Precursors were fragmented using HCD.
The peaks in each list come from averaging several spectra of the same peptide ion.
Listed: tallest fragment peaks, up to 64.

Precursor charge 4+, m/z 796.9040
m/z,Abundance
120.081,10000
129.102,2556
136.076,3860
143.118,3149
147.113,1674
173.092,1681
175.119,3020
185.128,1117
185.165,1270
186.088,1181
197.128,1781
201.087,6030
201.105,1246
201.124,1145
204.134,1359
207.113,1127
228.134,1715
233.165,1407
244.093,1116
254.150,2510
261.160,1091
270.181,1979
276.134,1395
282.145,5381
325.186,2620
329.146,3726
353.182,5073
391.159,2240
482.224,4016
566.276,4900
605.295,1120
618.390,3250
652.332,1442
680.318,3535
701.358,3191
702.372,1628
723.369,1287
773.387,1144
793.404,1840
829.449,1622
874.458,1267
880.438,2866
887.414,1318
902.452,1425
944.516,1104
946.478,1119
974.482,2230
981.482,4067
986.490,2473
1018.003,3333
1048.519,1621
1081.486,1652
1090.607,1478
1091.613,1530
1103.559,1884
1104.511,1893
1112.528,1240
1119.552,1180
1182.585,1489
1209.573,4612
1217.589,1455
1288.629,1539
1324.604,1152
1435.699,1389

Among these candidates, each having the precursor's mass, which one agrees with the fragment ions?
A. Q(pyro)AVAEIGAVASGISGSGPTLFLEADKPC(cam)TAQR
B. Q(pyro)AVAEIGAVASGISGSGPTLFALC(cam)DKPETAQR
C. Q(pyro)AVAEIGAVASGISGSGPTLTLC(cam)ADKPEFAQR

The peptide is Q(pyro)AVAEIGAVASGISGSGPTLFALC(cam)DKPETAQR (B).

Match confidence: 0.99
Assignments: [(120.08, "imm(F)"), (282.15, "b3"), (353.18, "b4"), (482.22, "b5"), (1018.00, "y19^2"), (701.36, "y6"), (175.12, "y1"), (325.19, "a4"), (254.15, "a3"), (974.48, "y18^2"), (1104.51, "y9"), (228.13, "internal GAV"), (702.37, "y6 iso1"), (829.45, "y7"), (1288.63, "y11"), (1217.59, "y10"), (652.33, "b7"), (902.45, "y16^2"), (1435.70, "y12"), (723.37, "b8")]